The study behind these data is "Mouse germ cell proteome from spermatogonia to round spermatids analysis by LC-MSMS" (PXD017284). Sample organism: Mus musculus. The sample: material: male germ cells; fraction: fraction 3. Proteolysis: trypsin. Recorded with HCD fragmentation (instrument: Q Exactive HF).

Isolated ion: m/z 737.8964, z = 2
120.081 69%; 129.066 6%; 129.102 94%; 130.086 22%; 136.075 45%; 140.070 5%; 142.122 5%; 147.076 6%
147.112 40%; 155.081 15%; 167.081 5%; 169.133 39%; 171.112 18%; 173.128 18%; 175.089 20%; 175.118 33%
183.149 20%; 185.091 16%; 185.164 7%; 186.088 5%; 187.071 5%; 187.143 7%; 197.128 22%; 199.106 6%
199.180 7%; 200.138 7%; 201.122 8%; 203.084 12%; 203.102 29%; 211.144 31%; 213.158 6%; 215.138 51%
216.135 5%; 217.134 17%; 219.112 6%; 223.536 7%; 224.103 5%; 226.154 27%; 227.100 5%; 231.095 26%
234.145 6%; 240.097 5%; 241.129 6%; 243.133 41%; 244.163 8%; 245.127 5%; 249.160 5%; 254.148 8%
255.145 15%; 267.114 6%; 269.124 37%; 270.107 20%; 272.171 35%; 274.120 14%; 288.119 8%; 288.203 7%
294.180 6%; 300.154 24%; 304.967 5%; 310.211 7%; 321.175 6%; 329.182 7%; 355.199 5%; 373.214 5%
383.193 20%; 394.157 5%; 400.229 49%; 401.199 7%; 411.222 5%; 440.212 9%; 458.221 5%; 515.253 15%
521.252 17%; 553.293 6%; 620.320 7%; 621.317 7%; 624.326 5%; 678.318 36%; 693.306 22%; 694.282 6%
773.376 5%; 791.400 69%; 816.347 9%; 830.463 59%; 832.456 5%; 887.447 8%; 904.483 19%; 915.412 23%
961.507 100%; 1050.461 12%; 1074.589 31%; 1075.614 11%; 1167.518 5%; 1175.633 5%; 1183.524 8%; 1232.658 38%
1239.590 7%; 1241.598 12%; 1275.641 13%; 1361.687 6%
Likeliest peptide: IEGTLGILYDQPR
Match confidence: 99%
Elemental formula: C66H107N17O21; Backbone bonds with an ion: 12 of 12; From protein: Mediator of RNA polymerase II transcription subunit 12 (Med12, A2AGH6); Protein positions: 719-731; Species: Mus musculus
Peaks accounted for: 136.08 Y immonium | 175.12 y1 | 215.14 a2 | 243.13 b2 | 255.15 y2-NH3 | 270.11 int. EGT-H2O | 272.17 y2 | 288.12 int. EGT | 300.15 b3 | 329.18 int. GTLG | 383.19 b4-H2O | 400.23 y3 | 401.20 b4 | 515.25 y4 | 553.29 b6-H2O | 678.32 y5 | 791.40 y6 | 887.45 y7-NH3 | 904.48 y7 | 961.51 y8 | 1074.59 y9 | 1175.63 y10 | 1232.66 y11 | 1361.69 y12